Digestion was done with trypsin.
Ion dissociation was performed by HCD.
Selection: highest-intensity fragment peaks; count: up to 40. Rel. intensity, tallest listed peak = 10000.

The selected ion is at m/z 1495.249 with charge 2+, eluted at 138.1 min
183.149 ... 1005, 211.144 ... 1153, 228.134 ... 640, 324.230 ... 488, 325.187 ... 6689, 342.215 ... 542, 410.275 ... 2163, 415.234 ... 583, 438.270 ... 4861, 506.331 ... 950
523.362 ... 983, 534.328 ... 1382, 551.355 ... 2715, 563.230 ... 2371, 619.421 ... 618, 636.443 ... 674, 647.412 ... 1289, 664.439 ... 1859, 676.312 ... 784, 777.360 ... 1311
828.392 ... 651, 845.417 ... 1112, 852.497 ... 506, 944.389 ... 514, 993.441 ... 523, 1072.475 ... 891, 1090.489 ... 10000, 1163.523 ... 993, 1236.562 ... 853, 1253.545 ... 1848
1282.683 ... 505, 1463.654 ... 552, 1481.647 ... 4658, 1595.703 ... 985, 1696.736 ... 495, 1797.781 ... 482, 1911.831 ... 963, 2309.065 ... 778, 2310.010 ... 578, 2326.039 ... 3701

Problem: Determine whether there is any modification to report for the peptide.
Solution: No modification to report.

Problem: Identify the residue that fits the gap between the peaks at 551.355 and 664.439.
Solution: Measured gap 113.084 versus residue mass 113.084: a match to leucine or isoleucine (L/I).

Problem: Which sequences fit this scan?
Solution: LLPLNIPGFINTTNPMYPSETIGDEDK - confident, 99%

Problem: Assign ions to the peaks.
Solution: 183.149 -> internal LP-CO | 211.144 -> internal LP | 228.134 -> internal LN | 324.230 -> b(3) | 325.187 -> internal PLN | 415.234 -> internal IPGF | 438.270 -> internal LPLN | 523.362 -> a(5) | 534.328 -> b(5)-NH3 | 551.355 -> b(5) | 563.230 -> y(5) | 636.443 -> a(6) | 647.412 -> b(6)-NH3 | 664.439 -> b(6) | 676.312 -> y(6) | 777.360 -> y(7) | 993.441 -> y(9) | 1072.475 -> y(10)-H2O | 1090.489 -> y(10) | 1163.523 -> y(21)^2 | 1253.545 -> y(11) | 1463.654 -> y(13)-H2O | 1481.647 -> y(13) | 1595.703 -> y(14) | 1696.736 -> y(15) | 1797.781 -> y(16) | 1911.831 -> y(17) | 2326.039 -> y(21)

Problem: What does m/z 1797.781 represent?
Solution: That peak, m/z 1797.781, is y(16): the last 16 residues (TTNPMYPSETIGDEDK), charge 1+.

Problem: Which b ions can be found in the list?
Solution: b3, b5 and b6.